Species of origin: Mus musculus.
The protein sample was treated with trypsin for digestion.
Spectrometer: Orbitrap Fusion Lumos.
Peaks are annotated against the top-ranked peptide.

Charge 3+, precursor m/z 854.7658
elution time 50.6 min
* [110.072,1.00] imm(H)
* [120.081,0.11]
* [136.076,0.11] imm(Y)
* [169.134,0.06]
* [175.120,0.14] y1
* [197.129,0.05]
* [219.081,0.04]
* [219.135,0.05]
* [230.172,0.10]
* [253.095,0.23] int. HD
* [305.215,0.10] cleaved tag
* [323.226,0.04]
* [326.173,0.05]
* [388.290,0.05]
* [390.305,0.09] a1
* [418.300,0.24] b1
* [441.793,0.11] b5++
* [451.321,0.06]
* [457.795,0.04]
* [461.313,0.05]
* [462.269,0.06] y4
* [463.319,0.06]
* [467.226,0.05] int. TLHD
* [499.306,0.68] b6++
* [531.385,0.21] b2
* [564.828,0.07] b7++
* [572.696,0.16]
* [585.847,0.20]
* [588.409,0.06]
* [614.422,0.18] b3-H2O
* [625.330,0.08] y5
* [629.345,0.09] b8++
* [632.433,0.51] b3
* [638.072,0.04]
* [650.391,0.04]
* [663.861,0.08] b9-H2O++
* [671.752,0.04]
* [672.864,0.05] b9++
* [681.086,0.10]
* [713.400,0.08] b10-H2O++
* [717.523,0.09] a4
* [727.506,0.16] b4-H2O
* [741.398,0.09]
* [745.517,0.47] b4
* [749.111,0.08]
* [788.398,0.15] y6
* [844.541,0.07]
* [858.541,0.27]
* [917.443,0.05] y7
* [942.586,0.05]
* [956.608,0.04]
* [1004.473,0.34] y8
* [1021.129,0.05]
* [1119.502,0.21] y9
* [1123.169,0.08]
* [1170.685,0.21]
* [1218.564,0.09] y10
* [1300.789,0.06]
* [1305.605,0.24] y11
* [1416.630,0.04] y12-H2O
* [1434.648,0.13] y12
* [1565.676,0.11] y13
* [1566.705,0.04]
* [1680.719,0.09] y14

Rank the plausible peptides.
1. (tmtpro)-LITLHDMESVDSEYYSSLR [high, 99%]